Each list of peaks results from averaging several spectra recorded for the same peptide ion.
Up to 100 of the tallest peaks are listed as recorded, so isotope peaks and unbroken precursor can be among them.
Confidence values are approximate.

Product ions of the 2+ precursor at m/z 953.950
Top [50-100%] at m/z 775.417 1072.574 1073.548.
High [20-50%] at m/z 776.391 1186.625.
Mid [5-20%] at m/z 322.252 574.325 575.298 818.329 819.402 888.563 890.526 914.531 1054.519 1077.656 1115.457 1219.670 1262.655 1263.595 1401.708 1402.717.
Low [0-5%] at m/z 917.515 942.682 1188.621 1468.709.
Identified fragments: y6 775.42; y9 1072.57; y10 1186.63; y12 1401.71; b10-NH3 1115.46; y12 13C 1402.72
Putative peptide: EDFNSQNPSLPLNEFR (confidence 0.90)
PTMs: none
Calculated mass: 1905.8857 Da
Share of listed intensity explained: 52%
Cleavages seen: 4 of 15
Protein: Uncharacterized protein YiiQ (yiiQ, P32160)
Location: 51-66
Organism: Escherichia coli
Residues the ladder does not order: E1-N4, S5-Q6, P8-L10, P11-R16

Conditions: organism=Escherichia coli. MS/MS fragmentation: HCD.